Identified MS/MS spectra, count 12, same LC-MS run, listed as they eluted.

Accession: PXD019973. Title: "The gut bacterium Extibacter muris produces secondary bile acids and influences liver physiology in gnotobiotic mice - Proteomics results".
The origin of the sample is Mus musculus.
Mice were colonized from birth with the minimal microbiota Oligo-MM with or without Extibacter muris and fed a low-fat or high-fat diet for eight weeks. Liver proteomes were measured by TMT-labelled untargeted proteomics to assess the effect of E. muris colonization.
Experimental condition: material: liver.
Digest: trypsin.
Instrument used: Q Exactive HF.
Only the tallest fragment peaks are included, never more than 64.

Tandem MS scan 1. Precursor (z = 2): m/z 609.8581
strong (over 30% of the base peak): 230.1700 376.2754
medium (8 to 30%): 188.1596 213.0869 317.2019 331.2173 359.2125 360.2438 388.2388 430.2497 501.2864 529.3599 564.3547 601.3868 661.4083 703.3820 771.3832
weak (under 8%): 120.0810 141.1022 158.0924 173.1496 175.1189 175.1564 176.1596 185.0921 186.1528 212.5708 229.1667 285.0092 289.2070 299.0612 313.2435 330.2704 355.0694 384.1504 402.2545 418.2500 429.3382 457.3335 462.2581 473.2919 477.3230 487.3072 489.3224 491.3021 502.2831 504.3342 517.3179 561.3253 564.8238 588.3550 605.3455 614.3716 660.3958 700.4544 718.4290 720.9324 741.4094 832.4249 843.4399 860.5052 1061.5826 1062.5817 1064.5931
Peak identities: y1 = 376.28, y2 = 491.30, y3 = 605.35, y4 = 718.43, y6 = 860.51, b1 = 359.21, b2 = 430.25, b3 = 501.29, b4 = 614.37, b6 = 843.44, a1 = 331.22, a2 = 402.25, a3 = 473.29, whole tag = 230.17
Best hit: [TMT6plex]-EAALNDK[TMT6plex]
Estimated confidence: near certain
PTMs: a TMT 6/10/11-plex tag on the N-terminus and a TMT 6/10/11-plex tag on K7; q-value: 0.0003; Species: Mus musculus

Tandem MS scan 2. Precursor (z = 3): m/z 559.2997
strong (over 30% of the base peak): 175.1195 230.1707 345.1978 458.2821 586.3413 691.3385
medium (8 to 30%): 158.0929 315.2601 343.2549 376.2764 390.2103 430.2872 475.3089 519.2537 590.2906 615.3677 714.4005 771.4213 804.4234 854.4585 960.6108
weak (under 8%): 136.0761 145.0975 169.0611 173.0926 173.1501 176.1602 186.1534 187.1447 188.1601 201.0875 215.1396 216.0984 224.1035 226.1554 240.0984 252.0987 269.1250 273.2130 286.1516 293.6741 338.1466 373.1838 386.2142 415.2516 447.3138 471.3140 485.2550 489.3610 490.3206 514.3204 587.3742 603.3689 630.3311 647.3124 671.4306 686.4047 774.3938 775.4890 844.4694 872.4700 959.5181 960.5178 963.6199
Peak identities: y1 = 175.12, y3 = 390.21, y4 = 519.25, y5 = 590.29, y6 = 691.34, y7 = 804.42, b1 = 345.20, b2 = 458.28, b3 = 586.34, b4 = 714.40, b5 = 771.42, b6 = 872.47, y1-NH3 = 158.09, y2-NH3 = 286.15, y3-NH3 = 373.18, b6-H2O = 854.46, a2 = 430.29, a4 = 686.40, a6 = 844.47, TA-CO internal = 145.10, TA internal = 173.09, TL-CO internal = 187.14, AE internal = 201.09, TL internal = 215.14, SQ internal = 216.10, whole tag = 230.17
Best hit: [TMT6plex]-DLQQGTLTAESQR
Estimated confidence: near certain
PTMs: a TMT 6/10/11-plex tag on the N-terminus; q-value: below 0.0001; Species: Mus musculus

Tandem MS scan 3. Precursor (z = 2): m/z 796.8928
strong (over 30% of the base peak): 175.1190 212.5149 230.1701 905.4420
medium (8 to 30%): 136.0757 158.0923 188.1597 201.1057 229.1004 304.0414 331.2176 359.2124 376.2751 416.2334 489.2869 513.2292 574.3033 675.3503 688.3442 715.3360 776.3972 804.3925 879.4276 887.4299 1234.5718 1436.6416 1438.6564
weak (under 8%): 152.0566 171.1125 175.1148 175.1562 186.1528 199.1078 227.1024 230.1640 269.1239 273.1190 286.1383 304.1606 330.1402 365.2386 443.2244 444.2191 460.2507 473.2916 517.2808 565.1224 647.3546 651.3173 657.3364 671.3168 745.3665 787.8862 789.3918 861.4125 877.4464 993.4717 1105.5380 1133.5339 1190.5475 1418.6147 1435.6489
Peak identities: y1 = 175.12, y4 = 460.25, y6 = 688.34, y7 = 789.39, y12 = 1234.57, b1 = 359.21, b2 = 416.23, b3 = 517.28, b4 = 574.30, b5 = 675.35, b6 = 804.39, b7 = 905.44, b9 = 1133.53, y1-NH3 = 158.09, y2-NH3 = 273.12, y3-NH3 = 330.14, y4-NH3 = 443.22, y6-NH3 = 671.32, b5-H2O = 657.34, b7-H2O = 887.43, a1 = 331.22, a3 = 489.29, a5 = 647.35, a6 = 776.40, a7 = 877.45, a9 = 1105.54, precursor-H2O²⁺ = 787.89, IG internal = 171.11, TP internal = 199.11, PM-CO internal = 201.11, PM internal = 229.10, IGD internal = 286.14, whole tag = 230.17
Best hit: [TMT6plex]-EGTGTETPMIGDR
Estimated confidence: near certain
PTMs: a TMT 6/10/11-plex tag on the N-terminus; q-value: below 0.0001; Species: Mus musculus

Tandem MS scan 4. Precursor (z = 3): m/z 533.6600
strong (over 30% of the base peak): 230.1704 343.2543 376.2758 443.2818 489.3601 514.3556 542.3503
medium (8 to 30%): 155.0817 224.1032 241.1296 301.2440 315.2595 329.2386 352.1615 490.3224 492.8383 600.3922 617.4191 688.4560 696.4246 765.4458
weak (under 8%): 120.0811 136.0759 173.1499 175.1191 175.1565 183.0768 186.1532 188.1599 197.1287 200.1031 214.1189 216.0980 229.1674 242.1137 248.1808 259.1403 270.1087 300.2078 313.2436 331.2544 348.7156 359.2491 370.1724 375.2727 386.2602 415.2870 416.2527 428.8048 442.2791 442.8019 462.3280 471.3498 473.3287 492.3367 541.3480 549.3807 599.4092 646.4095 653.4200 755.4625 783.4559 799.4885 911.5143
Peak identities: y1 = 376.28, y2 = 489.36, y3 = 617.42, y4 = 688.46, b1 = 329.24, b2 = 443.28, b3 = 542.35, b5 = 696.42, b6 = 783.46, b7 = 911.51, y1-NH3 = 359.25, y2-H2O = 471.35, y3-H2O = 599.41, y3-NH3 = 600.39, y5-NH3 = 799.49, b6-H2O = 765.45, a1 = 301.24, a2 = 415.29, a3 = 514.36, a6 = 755.46, PG internal = 155.08, VP internal = 197.13, QA internal = 200.10, NV internal = 214.12, SQ internal = 216.10, PGS-H2O internal = 224.10, PGS internal = 242.11, PGSQ internal = 370.17, whole tag = 230.17
Best hit: [TMT6plex]-VNVPGSQAQLK[TMT6plex]
Estimated confidence: near certain
PTMs: a TMT 6/10/11-plex tag on the N-terminus and a TMT 6/10/11-plex tag on K11; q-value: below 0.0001; Species: Mus musculus

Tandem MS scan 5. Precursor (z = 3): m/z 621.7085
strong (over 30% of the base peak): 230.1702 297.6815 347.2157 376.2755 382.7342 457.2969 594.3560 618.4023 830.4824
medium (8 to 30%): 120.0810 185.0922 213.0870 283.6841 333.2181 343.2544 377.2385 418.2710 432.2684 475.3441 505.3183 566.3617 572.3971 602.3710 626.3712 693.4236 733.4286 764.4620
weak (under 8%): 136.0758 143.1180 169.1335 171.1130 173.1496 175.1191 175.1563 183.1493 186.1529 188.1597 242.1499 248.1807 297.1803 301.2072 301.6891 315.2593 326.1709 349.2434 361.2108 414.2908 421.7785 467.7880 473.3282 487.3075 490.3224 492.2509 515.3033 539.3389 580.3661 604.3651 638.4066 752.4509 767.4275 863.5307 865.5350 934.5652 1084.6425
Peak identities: y1 = 376.28, y2 = 505.32, y3 = 618.40, y4 = 733.43, y5 = 830.48, b1 = 343.25, b2 = 457.30, b3 = 594.36, b3²⁺ = 297.68, b4 = 693.42, b4²⁺ = 347.22, b5 = 764.46, b5²⁺ = 382.73, b6 = 863.53, b6²⁺ = 432.27, b7 = 934.57, b7²⁺ = 467.79, y2-H2O = 487.31, a1 = 315.26, a3 = 566.36, VA-CO internal = 143.12, VA internal = 171.11, PD-CO internal = 185.09, PD internal = 213.09, AVA internal = 242.15, PDL internal = 326.17, whole tag = 230.17
Best hit: [TMT6plex]-LNHVAVAVPDLEK[TMT6plex]
Estimated confidence: near certain
PTMs: a TMT 6/10/11-plex tag on the N-terminus and a TMT 6/10/11-plex tag on K13; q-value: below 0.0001; Species: Mus musculus

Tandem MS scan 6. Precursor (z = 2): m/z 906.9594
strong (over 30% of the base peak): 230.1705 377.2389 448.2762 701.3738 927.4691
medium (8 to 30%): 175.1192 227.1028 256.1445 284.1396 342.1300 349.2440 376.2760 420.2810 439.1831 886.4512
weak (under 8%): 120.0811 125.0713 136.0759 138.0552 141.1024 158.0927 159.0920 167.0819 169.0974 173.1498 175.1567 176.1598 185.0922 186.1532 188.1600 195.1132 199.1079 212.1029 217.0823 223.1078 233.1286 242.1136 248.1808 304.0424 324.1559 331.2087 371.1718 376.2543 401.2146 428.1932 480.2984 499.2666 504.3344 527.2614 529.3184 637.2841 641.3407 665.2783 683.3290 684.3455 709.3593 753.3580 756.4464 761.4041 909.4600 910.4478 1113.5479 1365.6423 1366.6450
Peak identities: y1 = 175.12, y3 = 331.21, y6 = 701.37, y8 = 927.47, y12 = 1365.64, y12²⁺ = 683.33, b1 = 377.24, b2 = 448.28, b6 = 886.45, y1-NH3 = 158.09, y4-NH3 = 401.21, y6-NH3 = 684.35, y8-H2O = 909.46, y8-NH3 = 910.45, a1 = 349.24, a2 = 420.28, AP-CO internal = 141.10, AP internal = 169.10, PP internal = 195.11, PE-CO internal = 199.11, PE internal = 227.10, PW-CO internal = 256.14, PW internal = 284.14, PPE internal = 324.16, PED internal = 342.13, PWS internal = 371.17, PWSG internal = 428.19, PPED internal = 439.18, PWSGV internal = 527.26, PPEDPE internal = 665.28, imm(F) = 120.08, imm(W) = 159.09, whole tag = 230.17, y12 isotope = 1366.65
Best hit: [TMT6plex]-FAPPEDPEPWSGVR
Estimated confidence: very likely
PTMs: a TMT 6/10/11-plex tag on the N-terminus; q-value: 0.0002; Species: Mus musculus

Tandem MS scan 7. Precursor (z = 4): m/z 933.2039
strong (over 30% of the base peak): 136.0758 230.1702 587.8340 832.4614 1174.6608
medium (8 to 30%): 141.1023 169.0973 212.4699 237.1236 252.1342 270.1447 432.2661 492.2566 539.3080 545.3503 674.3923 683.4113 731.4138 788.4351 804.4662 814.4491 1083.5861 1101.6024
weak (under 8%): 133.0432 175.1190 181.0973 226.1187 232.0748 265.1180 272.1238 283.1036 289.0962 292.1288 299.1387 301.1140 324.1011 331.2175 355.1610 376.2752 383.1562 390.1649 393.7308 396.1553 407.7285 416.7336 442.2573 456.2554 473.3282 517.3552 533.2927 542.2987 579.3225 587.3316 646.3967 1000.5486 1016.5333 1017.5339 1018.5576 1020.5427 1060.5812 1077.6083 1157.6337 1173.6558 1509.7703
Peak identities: y1 = 175.12, y4 = 492.26, y7 = 1077.61, y7²⁺ = 539.31, y8 = 1174.66, y8²⁺ = 587.83, y11 = 1509.77, b1 = 331.22, b2 = 432.27, b3 = 545.35, b4 = 674.39, b5 = 731.41, b6 = 832.46, b8 = 1000.55, b9 = 1101.60, y7-NH3 = 1060.58, y8-NH3 = 1157.63, y8-NH3²⁺ = 579.32, b6-H2O = 814.45, b9-H2O = 1083.59, a3 = 517.36, a4 = 646.40, a6 = 804.47, PA-CO internal = 141.10, PA internal = 169.10, C[Carbamidomethyl]A internal = 232.07, TY-CO internal = 237.12, TPA-H2O internal = 252.13, TY internal = 265.12, TPA internal = 270.14, GDV internal = 272.12, C[Carbamidomethyl]AG internal = 289.10, YQ internal = 292.13, QGD internal = 301.11, YC[Carbamidomethyl] internal = 324.10, PPMK[TMT6plex] internal = 683.41, imm(C(cam)) = 133.04, imm(Y) = 136.08, whole tag = 230.17
Best hit: [TMT6plex]-TTLEGTPATYQGDVYYC[Carbamidomethyl]AGYDPPMK[TMT6plex]PYGR
Estimated confidence: very likely
PTMs: a TMT 6/10/11-plex tag on the N-terminus, carbamidomethylation on C17 and a TMT 6/10/11-plex tag on K25; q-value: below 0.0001; Species: Mus musculus

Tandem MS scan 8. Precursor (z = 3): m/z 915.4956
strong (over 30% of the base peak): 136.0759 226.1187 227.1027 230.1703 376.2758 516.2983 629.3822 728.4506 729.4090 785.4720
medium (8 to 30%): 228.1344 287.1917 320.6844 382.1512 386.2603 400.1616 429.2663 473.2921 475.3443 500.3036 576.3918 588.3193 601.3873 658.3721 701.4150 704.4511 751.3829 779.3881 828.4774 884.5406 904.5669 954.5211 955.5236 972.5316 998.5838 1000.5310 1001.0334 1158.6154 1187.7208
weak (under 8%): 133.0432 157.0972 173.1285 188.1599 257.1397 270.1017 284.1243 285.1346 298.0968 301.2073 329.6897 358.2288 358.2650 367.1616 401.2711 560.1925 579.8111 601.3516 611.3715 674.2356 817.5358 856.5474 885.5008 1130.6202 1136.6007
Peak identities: y1 = 376.28, y2 = 475.34, y3 = 576.39, y4 = 704.45, y5 = 817.54, y6 = 904.57, y9 = 1187.72, b1 = 301.21, b2 = 358.23, b3 = 429.27, b4 = 516.30, b5 = 629.38, b6 = 728.45, b7 = 785.47, b8 = 884.54, b9 = 998.58, b10 = 1158.62, b13²⁺ = 779.39, y1-H2O = 358.27, b5-H2O = 611.37, a3 = 401.27, a5 = 601.39, a8 = 856.55, a10 = 1130.62, HFD internal = 400.16, C[Carbamidomethyl]HFD internal = 560.19, imm(C(cam)) = 133.04, whole tag = 230.17
Best hit: [TMT6plex]-AGASIVGVNC[Carbamidomethyl]HFDPSVSLQTVK[TMT6plex]
Estimated confidence: near certain
PTMs: a TMT 6/10/11-plex tag on the N-terminus, carbamidomethylation on C10 and a TMT 6/10/11-plex tag on K22; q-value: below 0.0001; Species: Mus musculus

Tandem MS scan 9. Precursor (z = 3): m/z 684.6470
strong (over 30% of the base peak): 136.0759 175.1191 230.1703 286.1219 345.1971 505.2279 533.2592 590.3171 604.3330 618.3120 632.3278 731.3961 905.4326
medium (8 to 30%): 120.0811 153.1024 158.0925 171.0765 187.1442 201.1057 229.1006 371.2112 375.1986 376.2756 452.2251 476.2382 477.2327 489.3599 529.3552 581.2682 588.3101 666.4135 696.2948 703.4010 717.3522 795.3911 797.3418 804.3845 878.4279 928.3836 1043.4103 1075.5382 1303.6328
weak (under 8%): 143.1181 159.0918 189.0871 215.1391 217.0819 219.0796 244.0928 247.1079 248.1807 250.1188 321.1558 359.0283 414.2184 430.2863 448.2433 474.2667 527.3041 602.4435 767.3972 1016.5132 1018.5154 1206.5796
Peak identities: y1 = 175.12, y3 = 452.23, y4 = 581.27, y5 = 696.29, y6 = 797.34, y7 = 928.38, y8 = 1043.41, b1 = 345.20, b2 = 476.24, b3 = 533.26, b4 = 632.33, b5 = 795.39, y1-NH3 = 158.09, y2-NH3 = 321.16, b6-H2O = 878.43, a2 = 448.24, a4 = 604.33, a5 = 767.40, imm(Y) = 136.08, whole tag = 230.17
Best hit: [TMT6plex]-DMGVYTLDMTDENYR
Estimated confidence: near certain
PTMs: a TMT 6/10/11-plex tag on the N-terminus; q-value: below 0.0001; Species: Mus musculus

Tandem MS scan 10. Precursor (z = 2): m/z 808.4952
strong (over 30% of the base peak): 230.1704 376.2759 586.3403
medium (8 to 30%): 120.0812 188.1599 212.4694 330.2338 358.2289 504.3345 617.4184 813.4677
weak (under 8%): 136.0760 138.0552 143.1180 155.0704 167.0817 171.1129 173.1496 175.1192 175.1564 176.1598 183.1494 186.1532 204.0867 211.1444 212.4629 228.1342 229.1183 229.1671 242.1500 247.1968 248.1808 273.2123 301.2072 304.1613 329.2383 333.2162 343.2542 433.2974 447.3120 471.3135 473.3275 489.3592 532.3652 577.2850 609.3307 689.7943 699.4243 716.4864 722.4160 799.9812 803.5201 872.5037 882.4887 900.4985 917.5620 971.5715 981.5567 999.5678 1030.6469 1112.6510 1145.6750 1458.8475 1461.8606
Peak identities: y1 = 376.28, y2 = 504.33, y3 = 617.42, y4 = 716.49, y5 = 803.52, y6 = 917.56, y7 = 1030.65, y8 = 1145.68, b1 = 358.23, b2 = 471.31, b3 = 586.34, b4 = 699.42, b5 = 813.47, b6 = 900.50, b7 = 999.57, b8 = 1112.65, b6-H2O = 882.49, b7-H2O = 981.56, a1 = 330.23, a6 = 872.50, a7 = 971.57, precursor-NH3²⁺ = 799.98, LN internal = 228.13, ID internal = 229.12, LQ internal = 242.15, whole tag = 230.17
Best hit: [TMT6plex]-QIDLNSVLQK[TMT6plex]
Estimated confidence: near certain
PTMs: a TMT 6/10/11-plex tag on the N-terminus and a TMT 6/10/11-plex tag on K10; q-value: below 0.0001; Species: Mus musculus

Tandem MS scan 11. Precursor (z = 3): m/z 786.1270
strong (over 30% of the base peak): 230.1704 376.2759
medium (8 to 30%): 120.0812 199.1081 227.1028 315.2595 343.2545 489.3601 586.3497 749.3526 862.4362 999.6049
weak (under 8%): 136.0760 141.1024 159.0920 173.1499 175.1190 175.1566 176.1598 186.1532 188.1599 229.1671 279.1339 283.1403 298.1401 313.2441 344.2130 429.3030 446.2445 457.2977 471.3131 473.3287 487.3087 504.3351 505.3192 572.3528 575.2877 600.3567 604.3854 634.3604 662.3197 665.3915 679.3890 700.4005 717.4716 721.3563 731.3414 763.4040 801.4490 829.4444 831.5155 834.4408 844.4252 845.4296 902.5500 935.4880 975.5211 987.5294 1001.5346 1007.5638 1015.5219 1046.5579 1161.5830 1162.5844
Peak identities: y1 = 376.28, y2 = 489.36, y3 = 604.39, y4 = 717.47, y5 = 831.52, y6 = 902.55, y7 = 999.60, y13²⁺ = 1007.56, b1 = 343.25, b6²⁺ = 586.35, b7²⁺ = 679.39, a1 = 315.26, PAN internal = 283.14, PMNK[TMT6plex] internal = 700.40, PMNK[TMT6plex]E internal = 829.44, PMNK[TMT6plex]EW internal = 1015.52, imm(W) = 159.09, whole tag = 230.17
Best hit: [TMT6plex]-LPMNK[TMT6plex]EWPANLDLK[TMT6plex]
Estimated confidence: near certain
PTMs: a TMT 6/10/11-plex tag on the N-terminus, a TMT 6/10/11-plex tag on K5 and a TMT 6/10/11-plex tag on K14; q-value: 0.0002; Species: Mus musculus

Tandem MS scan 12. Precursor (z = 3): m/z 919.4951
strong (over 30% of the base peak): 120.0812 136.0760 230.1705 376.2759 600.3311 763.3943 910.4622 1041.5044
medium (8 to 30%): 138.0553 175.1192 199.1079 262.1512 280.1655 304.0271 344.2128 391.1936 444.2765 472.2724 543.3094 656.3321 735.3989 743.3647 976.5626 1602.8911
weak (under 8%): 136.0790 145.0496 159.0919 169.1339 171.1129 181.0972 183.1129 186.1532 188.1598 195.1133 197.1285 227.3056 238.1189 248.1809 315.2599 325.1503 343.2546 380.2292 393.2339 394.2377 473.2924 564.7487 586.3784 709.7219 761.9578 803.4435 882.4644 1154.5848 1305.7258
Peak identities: y1 = 175.12, y2 = 262.15, y3 = 391.19, y6 = 976.56, y9 = 1305.73, y12 = 1602.89, b1 = 344.21, b2 = 472.27, b3 = 543.31, b4 = 600.33, b5 = 763.39, b6 = 910.46, b7 = 1041.50, b8 = 1154.58, a2 = 444.28, a5 = 735.40, a6 = 882.46, PT-CO internal = 171.11, PT-H2O internal = 181.10, PT internal = 199.11, K[TMT6plex]D internal = 473.29, DIK[TMT6plex] internal = 586.38, imm(F) = 120.08, imm(Y) = 136.08, whole tag = 230.17
Best hit: [TMT6plex]-NQAGYFMLPTVITDIK[TMT6plex]DESR
Estimated confidence: near certain
PTMs: a TMT 6/10/11-plex tag on the N-terminus and a TMT 6/10/11-plex tag on K16; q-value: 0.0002; Species: Mus musculus